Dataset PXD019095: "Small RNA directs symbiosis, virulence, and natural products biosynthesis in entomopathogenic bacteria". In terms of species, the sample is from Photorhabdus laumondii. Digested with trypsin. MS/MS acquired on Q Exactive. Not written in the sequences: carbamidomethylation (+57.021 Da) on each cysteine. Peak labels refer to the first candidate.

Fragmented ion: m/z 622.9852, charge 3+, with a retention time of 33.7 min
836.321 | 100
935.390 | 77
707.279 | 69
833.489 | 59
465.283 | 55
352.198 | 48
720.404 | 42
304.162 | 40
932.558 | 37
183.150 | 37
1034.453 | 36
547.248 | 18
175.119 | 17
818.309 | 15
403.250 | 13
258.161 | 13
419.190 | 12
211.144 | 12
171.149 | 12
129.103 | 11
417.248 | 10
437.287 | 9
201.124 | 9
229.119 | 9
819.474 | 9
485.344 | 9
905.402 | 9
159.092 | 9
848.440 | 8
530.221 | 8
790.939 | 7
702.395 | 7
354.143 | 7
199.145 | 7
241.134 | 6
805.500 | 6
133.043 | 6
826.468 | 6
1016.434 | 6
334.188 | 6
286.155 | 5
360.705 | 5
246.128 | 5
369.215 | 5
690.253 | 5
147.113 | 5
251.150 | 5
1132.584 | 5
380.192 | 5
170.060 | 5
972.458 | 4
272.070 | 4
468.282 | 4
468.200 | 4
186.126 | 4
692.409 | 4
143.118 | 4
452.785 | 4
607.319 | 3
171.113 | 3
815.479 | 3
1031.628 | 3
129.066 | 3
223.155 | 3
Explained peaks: 175.119 is y1 +R; 304.162 is y2 +E; 419.190 is y3 +D; 547.248 is y4 +Q; 707.279 is y5 +C; 354.143 is y5++; 836.321 is y6 +E; 935.390 is y7 +V; 468.200 is y7++; 1034.453 is y8 +V; 352.198 is b3 +ITH; 465.283 is b4 +I; 720.404 is b7 +PTG; 360.705 is b7++; 833.489 is b8 +I; 417.248 is b8++; 932.558 is b9 +V; 1031.628 is b10 +V; 286.155 is y2-H2O; 530.221 is y4-NH3; 690.253 is y5-NH3; 818.309 is y6-H2O; 334.188 is b3-H2O; 702.395 is b7-H2O; 815.479 is b8-H2O; 437.287 is a4; 692.409 is a7; 805.500 is a8; 143.118 is GI-CO internal; 171.113 is GI internal; 171.149 is VV-CO internal; 183.150 is IP-CO internal; 199.145 is VV internal; 201.124 is VE-CO internal; 211.144 is IP internal; 223.155 is HI-CO internal; 229.119 is VE internal; 251.150 is HI internal; 369.215 is IPTG internal; 468.282 is PTGIV internal; 133.043 is imm C(cam)
Ranking:
1) ITHIPTGIVVECQDER 99%
Molecular formula: C79H131N23O27S
Bond coverage: 11 of 15
Protein match: Peptide chain release factor 1 (prfA, Q7N586)
Protein's organism: Photorhabdus laumondii
Neutral mass: 1865.934 Da